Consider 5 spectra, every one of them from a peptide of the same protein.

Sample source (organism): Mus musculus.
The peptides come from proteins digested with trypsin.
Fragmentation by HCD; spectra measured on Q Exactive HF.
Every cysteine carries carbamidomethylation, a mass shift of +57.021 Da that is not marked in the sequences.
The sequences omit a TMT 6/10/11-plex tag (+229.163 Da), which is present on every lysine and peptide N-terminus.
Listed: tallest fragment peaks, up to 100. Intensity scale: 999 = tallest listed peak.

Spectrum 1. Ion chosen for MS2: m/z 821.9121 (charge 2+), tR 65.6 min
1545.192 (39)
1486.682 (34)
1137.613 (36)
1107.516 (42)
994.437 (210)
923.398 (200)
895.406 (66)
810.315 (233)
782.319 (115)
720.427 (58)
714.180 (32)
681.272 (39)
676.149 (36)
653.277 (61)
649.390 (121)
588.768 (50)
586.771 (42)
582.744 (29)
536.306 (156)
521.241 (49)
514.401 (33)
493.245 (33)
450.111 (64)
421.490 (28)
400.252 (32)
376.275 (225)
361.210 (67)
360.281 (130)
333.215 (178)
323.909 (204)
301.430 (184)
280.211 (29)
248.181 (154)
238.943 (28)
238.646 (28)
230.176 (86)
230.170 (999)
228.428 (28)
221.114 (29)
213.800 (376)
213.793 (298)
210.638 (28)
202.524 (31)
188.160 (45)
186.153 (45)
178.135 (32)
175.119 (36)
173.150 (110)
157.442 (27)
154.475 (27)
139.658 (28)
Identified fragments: 376.28 -> y1+ +K, 536.31 -> y2+ +C, 649.39 -> y3+ +L, 720.43 -> y4+ +A, 361.21 -> b1+ +M, 521.24 -> b2+ +C, 681.27 -> b3+ +C, 810.32 -> b4+ +E, 923.40 -> b5+ +L, 994.44 -> b6+ +A, 1107.52 -> b7+ +L, 333.22 -> a1+, 493.25 -> a2+, 653.28 -> a3+, 782.32 -> a4+, 895.41 -> a5+, 450.11 -> internal CCE, 230.17 -> tag ion
Putative peptide: MCCELALCK
How sure: confident

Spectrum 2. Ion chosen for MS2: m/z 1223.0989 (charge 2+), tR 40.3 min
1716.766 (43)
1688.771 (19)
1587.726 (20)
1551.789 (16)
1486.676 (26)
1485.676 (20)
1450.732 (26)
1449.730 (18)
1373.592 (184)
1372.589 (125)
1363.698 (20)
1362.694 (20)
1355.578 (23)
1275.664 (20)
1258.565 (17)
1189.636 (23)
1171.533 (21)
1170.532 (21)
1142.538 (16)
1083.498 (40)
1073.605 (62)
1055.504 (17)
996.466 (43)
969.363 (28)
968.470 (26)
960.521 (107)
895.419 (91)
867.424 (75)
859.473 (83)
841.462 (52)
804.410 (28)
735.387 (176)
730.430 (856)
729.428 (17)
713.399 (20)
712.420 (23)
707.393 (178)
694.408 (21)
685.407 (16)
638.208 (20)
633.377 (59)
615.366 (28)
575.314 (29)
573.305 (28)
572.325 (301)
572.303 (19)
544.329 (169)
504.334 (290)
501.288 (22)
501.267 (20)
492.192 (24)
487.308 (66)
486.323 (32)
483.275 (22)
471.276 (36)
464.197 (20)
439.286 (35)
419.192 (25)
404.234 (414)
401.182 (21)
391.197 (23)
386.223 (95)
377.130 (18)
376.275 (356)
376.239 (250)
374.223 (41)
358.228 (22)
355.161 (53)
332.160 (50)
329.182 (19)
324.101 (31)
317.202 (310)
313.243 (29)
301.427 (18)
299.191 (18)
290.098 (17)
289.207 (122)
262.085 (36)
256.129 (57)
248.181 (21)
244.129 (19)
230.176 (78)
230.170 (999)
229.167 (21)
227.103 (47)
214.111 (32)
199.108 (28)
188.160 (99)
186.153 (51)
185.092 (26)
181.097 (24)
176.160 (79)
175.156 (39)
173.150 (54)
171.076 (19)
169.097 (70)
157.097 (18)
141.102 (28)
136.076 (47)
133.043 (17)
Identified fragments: 376.28 -> y1+ +K, 504.33 -> y2+ +Q, 633.38 -> y3+ +E, 730.43 -> y4+ +P, 859.47 -> y5+ +E, 960.52 -> y6+ +T, 1073.61 -> y7+ +I, 1275.66 -> y9+ +SD, 1362.69 -> y10+ +S, 1449.73 -> y11+ +S, 317.20 -> b1+ +S, 404.23 -> b2+ +S, 501.29 -> b3+ +P, 572.33 -> b4+ +A, 735.39 -> b5+ +Y, 895.42 -> b6+ +C, 996.47 -> b7+ +T, 1083.50 -> b8+ +S, 1170.53 -> b9+ +S, 1372.59 -> b11+ +SD, 1485.68 -> b12+ +I, 486.32 -> y2-H2O+, 487.31 -> y2-NH3+, 615.37 -> y3-H2O+, 712.42 -> y4-H2O+, 713.40 -> y4-NH3+, 841.46 -> y5-H2O+, 386.22 -> b2-H2O+, 483.28 -> b3-H2O+, 289.21 -> a1+, 376.24 -> a2+, 544.33 -> a4+, 707.39 -> a5+, 867.42 -> a6+, 968.47 -> a7+, 1055.50 -> a8+, 1142.54 -> a9+, 141.10 -> internal PA-CO, 157.10 -> internal SP-CO, 169.10 -> internal PA, 185.09 -> internal SP, 199.11 -> internal EP-CO, 227.10 -> internal EP, 256.13 -> internal SPA, 262.09 -> internal CT, 290.10 -> internal SSD, 324.10 -> internal YC, 332.16 -> internal PAY, 355.16 -> internal PEQ, 377.13 -> internal SSSD, 419.19 -> internal SPAY, 492.19 -> internal PAYC, 133.04 -> immonium C(cam), 136.08 -> immonium Y, 230.17 -> tag ion, 1171.53 -> b9+ isotope, 1363.70 -> y10+ isotope, 1373.59 -> b11+ isotope, 1450.73 -> y11+ isotope, 1486.68 -> b12+ isotope
Putative peptide: SSPAYCTSSSDITEPEQK
How sure: confident

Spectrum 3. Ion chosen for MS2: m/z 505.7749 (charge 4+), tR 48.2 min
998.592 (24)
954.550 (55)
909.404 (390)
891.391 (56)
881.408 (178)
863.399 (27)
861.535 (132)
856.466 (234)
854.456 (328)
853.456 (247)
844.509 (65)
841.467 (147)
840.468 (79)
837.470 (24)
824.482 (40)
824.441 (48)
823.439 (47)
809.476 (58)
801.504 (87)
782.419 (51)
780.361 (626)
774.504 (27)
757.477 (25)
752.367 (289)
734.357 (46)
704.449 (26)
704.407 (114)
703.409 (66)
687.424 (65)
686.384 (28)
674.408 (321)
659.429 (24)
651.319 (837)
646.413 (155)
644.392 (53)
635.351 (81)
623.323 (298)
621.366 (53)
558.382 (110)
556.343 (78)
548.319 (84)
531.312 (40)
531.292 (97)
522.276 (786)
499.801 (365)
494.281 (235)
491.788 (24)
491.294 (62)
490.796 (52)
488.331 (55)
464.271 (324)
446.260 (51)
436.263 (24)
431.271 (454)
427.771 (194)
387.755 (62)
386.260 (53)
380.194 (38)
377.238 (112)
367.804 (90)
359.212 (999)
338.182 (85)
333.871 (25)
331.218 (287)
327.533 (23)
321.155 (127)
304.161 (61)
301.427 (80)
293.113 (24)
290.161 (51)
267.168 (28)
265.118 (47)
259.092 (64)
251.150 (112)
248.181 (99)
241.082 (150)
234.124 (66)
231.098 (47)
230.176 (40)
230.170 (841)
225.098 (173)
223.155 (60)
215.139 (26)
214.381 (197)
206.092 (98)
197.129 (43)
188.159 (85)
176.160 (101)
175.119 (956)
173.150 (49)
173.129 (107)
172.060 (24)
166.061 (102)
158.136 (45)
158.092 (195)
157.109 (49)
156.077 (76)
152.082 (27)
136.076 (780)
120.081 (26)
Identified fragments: 175.12 -> y1+ +R, 304.16 -> y2+ +E, 774.50 -> y4+ +LK, 387.76 -> y4++, 861.54 -> y5+ +S, 431.27 -> y5++, 998.59 -> y6+ +H, 499.80 -> y6++, 556.34 -> y7++ +I, 359.21 -> b1+ +E, 522.28 -> b2+ +Y, 651.32 -> b3+ +E, 780.36 -> b4+ +E, 909.40 -> b5+ +E, 157.11 -> y1-H2O+, 158.09 -> y1-NH3+, 644.39 -> y3-NH3+, 757.48 -> y4-NH3+, 844.51 -> y5-NH3+, 490.80 -> y6-H2O++, 891.39 -> b5-H2O+, 494.28 -> a2+, 623.32 -> a3+, 752.37 -> a4+, 881.41 -> a5+, 223.16 -> internal IH-CO, 225.10 -> internal HS, 231.10 -> internal EE-CO, 241.08 -> internal EE-H2O, 251.15 -> internal IH, 259.09 -> internal EE, 265.12 -> internal YE-CO, 293.11 -> internal YE, 338.18 -> internal IHS, 380.19 -> internal EIH, 558.38 -> internal SLK, 687.42 -> internal SLKE, 136.08 -> immonium Y, 230.17 -> tag ion, 491.29 -> y6-H2O++ isotope
Putative peptide: EYEEEIHSLKER
How sure: confident

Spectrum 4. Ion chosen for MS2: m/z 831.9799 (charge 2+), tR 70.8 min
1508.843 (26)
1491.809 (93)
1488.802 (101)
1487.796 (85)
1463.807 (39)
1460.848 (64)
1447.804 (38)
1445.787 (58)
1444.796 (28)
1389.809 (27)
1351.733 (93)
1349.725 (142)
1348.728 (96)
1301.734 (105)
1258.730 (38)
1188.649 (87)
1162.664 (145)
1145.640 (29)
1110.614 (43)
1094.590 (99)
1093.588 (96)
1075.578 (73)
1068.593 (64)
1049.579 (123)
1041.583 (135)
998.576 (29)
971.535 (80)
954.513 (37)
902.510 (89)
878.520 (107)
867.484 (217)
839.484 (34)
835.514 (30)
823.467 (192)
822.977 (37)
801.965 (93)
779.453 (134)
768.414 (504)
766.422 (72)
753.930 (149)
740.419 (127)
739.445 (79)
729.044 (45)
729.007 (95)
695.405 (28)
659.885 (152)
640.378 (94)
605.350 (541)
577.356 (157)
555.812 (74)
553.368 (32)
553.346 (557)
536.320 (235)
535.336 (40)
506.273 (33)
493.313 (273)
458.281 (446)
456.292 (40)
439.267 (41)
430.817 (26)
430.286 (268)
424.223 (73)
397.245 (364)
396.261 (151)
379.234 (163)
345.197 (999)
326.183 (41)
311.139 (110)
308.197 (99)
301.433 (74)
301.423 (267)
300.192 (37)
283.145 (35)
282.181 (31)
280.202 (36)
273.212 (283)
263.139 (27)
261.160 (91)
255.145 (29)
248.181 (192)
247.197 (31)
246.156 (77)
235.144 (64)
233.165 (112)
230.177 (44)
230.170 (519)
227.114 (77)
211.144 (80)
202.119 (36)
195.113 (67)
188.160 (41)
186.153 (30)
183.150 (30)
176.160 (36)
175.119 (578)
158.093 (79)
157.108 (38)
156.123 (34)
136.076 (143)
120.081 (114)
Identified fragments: 175.12 -> y1+ +R, 246.16 -> y2+ +A, 456.29 -> y4+ +PL, 553.35 -> y5+ +P, 659.89 -> y11++, 345.20 -> b1+ +D, 458.28 -> b2+ +L, 605.35 -> b3+ +F, 768.41 -> b4+ +Y, 867.48 -> b5+ +V, 954.51 -> b6+ +S, 1110.61 -> b7+ +R, 555.81 -> b7++, 157.11 -> y1-H2O+, 158.09 -> y1-NH3+, 439.27 -> y4-NH3+, 536.32 -> y5-NH3+, 779.45 -> y7-NH3+, 878.52 -> y8-NH3+, 1041.58 -> y9-NH3+, 1188.65 -> y10-NH3+, 1301.73 -> y11-NH3+, 1093.59 -> b7-NH3+, 430.29 -> a2+, 577.36 -> a3+, 740.42 -> a4+, 839.48 -> a5+, 822.98 -> prec-H2O++, 823.47 -> prec-NH3++, 183.15 -> internal PL-CO, 195.11 -> internal PP, 211.14 -> internal PL, 233.17 -> internal LF-CO, 235.14 -> internal YV-CO, 261.16 -> internal LF, 263.14 -> internal YV, 282.18 -> internal PLA, 283.15 -> internal FY-CO, 308.20 -> internal PPL, 311.14 -> internal FY, 379.23 -> internal PPLA, 424.22 -> internal LFY, 506.27 -> internal YVSR, 120.08 -> immonium F, 136.08 -> immonium Y, 230.17 -> tag ion, 1094.59 -> b7-NH3+ isotope
Putative peptide: DLFYVSRPPLAR
How sure: confident

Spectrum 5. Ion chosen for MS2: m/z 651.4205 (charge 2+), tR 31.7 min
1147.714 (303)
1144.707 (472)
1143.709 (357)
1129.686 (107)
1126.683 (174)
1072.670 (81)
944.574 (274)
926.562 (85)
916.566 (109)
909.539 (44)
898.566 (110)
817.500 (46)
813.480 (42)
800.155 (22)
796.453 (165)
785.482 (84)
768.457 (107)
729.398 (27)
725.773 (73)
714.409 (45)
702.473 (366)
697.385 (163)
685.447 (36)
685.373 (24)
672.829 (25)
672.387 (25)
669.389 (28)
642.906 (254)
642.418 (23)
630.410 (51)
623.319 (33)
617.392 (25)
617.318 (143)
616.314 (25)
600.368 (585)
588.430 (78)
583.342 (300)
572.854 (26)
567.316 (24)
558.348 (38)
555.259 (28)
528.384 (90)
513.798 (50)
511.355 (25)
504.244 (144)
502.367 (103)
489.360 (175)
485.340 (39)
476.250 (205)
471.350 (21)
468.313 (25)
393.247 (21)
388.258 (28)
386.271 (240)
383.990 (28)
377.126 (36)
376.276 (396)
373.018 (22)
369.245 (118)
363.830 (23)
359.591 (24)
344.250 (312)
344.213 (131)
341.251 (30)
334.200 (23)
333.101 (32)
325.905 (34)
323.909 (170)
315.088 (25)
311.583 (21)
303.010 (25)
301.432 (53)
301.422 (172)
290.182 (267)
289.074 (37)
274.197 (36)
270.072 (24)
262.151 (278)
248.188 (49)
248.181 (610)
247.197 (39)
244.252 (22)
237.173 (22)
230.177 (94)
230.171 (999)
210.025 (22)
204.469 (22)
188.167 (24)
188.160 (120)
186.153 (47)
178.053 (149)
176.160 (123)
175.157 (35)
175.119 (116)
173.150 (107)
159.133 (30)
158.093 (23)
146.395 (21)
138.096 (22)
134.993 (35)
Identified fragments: 376.28 -> y1+ +K, 489.36 -> y2+ +L, 588.43 -> y3+ +V, 702.47 -> y4+ +N, 817.50 -> y5+ +D, 916.57 -> y6+ +V, 386.27 -> b1+ +R, 485.34 -> b2+ +V, 600.37 -> b3+ +D, 714.41 -> b4+ +N, 813.48 -> b5+ +V, 926.56 -> b6+ +L, 471.35 -> y2-H2O+, 685.45 -> y4-NH3+, 468.31 -> b2-NH3+, 583.34 -> b3-NH3+, 697.39 -> b4-NH3+, 796.45 -> b5-NH3+, 909.54 -> b6-NH3+, 785.48 -> a5+, 898.57 -> a6+, 642.42 -> prec-H2O++, 642.91 -> prec-NH3++, 230.17 -> tag ion
Putative peptide: RVDNVLK
How sure: confident

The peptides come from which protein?
Ras/Rap GTPase-activating protein SynGAP (Syngap1, F6SEU4).

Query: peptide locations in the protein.
RVDNVLK (259-265), MCCELALCK (545-553), DLFYVSRPPLAR (804-815), SSPAYCTSSSDITEPEQK (816-833), EYEEEIHSLKER (1194-1205).

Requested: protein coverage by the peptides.
Sequence coverage: 58/1340 residues, 4%.